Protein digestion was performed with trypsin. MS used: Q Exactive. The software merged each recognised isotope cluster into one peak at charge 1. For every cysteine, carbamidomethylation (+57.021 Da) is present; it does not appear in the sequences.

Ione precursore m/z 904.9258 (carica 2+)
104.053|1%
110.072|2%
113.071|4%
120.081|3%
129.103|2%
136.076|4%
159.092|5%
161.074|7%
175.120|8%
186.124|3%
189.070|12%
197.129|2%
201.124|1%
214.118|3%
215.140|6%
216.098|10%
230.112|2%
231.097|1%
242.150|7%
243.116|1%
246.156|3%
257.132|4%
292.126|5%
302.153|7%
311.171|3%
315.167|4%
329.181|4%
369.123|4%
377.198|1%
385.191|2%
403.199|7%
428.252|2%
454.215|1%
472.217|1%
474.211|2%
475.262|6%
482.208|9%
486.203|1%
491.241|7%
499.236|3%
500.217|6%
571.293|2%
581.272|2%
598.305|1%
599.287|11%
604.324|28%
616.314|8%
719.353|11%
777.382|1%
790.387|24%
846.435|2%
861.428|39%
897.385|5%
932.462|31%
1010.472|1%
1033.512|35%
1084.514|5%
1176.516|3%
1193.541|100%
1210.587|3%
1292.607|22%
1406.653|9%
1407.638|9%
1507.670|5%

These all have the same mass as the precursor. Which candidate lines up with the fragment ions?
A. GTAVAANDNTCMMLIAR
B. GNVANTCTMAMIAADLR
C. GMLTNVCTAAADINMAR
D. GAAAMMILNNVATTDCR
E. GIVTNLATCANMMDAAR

Option C. Ion matches (b and y): 5 for A, 1 for B, 17 for C, 1 for D and 2 for E.

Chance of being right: 99%
Assignments: y1 at 175.120, y2 at 246.156, y3 at 377.198, y4 at 491.241, y5 at 604.324, y6 at 719.353, y7 at 790.387, y8 at 861.428, y9 at 932.462, y10 at 1033.512, y11 at 1193.541, y12 at 1292.607, y13 at 1406.653, b2 at 189.070, b3 at 302.153, b4 at 403.199, b6 at 616.314, y4-NH3 at 474.211, y11-NH3 at 1176.516, b4-H2O at 385.191, b5-H2O at 499.236, b5-NH3 at 500.217, b6-H2O at 598.305, b6-NH3 at 599.287, a2 at 161.074, int. NV-CO at 186.124, int. LT-H2O at 197.129, int. NV at 214.118, int. LT at 215.140, int. TN at 216.098, int. LTN-H2O at 311.171, int. TNV at 315.167, int. LTN at 329.181, int. LTNV at 428.252, M immonium at 104.053